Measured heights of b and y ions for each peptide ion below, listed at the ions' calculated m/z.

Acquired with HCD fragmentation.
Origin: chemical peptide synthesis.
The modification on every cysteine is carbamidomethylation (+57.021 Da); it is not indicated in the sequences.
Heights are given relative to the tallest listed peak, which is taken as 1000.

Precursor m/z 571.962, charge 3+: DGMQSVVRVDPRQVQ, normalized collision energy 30
147.076 (160) [y1] 173.056 (60) [b2] 246.145 (20) [y2] 304.096 (110) [b3] 314.182 (20) [y5(2+)] 432.155 (20) [b4] 499.281 (80) [y8(2+)] 519.187 (10) [b5]
548.815 (170) [y9(2+)] 598.349 (150) [y10(2+)] 627.357 (1000) [y5] 641.865 (900) [y11(2+)] 705.894 (810) [y12(2+)] 734.870 (10) [b13(2+)] 742.384 (20) [y6] 771.414 (120) [y13(2+)]
799.925 (20) [y14(2+)] 1087.520 (20) [b10]

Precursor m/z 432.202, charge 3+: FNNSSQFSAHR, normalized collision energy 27
175.119 (220) [y1] 192.111 (30) [y3(2+)] 235.627 (100) [y4(2+)] 262.119 (410) [b2] 309.161 (170) [y5(2+)] 312.178 (250) [y2] 373.191 (50) [y6(2+)] 376.162 (30) [b3]
383.215 (380) [y3] 416.707 (190) [y7(2+)] 460.223 (320) [y8(2+)] 463.194 (40) [b4] 470.247 (1000) [y4] 517.244 (480) [y9(2+)] 550.226 (40) [b5] 574.266 (490) [y10(2+)]
617.315 (970) [y5] 678.284 (40) [b6] 745.374 (270) [y6] 832.406 (290) [y7] 919.438 (170) [y8]

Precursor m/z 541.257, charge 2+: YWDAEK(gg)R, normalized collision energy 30
175.119 (50) [y1] 350.150 (140) [b2] 417.257 (100) [y2] 459.725 (80) [y6(2+)] 465.177 (60) [b3] 546.299 (70) [y3] 617.337 (210) [y4] 732.363 (1000) [y5]
918.443 (140) [y6]

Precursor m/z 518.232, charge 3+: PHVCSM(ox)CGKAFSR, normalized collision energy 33
175.119 (146) [y1] 235.119 (1000) [b2] 262.151 (73) [y2] 333.190 (115) [y6(2+)] 334.187 (125) [b3] 409.219 (198) [y3] 413.205 (52) [y7(2+)] 480.257 (583) [y4]
530.239 (135) [y9(2+)] 581.250 (52) [b5] 608.352 (94) [y5] 610.254 (615) [y10(2+)] 659.789 (719) [y11(2+)] 665.373 (240) [y6] 728.318 (229) [y12(2+)] 825.404 (167) [y7]
1059.471 (115) [y9]